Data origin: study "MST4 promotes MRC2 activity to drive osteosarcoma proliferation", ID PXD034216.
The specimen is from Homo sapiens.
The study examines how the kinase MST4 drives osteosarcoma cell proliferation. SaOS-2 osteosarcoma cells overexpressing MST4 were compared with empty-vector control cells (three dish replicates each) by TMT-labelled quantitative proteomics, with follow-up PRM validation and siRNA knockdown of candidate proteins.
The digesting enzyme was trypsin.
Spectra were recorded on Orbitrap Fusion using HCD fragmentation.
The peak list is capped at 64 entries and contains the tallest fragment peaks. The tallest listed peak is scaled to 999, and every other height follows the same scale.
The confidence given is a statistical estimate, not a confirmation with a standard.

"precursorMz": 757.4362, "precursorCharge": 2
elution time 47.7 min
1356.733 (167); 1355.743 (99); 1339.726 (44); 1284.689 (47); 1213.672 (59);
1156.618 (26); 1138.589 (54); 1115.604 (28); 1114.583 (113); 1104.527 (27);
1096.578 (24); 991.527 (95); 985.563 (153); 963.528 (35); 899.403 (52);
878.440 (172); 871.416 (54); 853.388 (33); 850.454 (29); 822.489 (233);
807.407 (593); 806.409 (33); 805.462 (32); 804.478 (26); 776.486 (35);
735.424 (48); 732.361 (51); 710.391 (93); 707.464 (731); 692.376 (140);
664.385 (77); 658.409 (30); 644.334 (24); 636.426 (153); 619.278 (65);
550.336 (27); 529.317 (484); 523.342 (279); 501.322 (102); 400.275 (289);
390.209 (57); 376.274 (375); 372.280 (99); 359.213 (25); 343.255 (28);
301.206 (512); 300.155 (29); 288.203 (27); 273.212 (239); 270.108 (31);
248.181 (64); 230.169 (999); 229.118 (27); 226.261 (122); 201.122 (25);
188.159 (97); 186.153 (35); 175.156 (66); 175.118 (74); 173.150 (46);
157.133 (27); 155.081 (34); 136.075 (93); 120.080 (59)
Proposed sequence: [TMT6plex]-AVEYN[Deamidated]ALFK[TMT6plex] (confidence 99%)
PTMs: a TMT 6/10/11-plex tag on the N-terminus, deamidation on N5 and a TMT 6/10/11-plex tag on K9
Calculated monoisotopic mass: 1512.8594 Da
Error: -1.0 ppm
Matched intensity: 75%
Bond coverage: 8 of 8
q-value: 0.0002
Species: Homo sapiens
Precursor neutral mass: 1512.858 Da
Order not fixed by the main ion series: none
Assigned peaks:
mz,ion
376.274,y1
523.342,y2
636.426,y3
707.464,y4
822.489,y5
1213.672,y8
301.206,b1
400.275,b2
529.317,b3
692.376,b4
807.407,b5
878.440,b6
991.527,b7
1138.589,b8
805.462,y5-NH3
1096.578,y7-H2O
273.212,a1
372.280,a2
501.322,a3
664.385,a4
850.454,a6
963.528,a7
201.122,VE-CO internal
229.118,VE internal
300.155,N[Deamidated]AL internal
120.080,immonium F
136.075,immonium Y
230.169,whole tag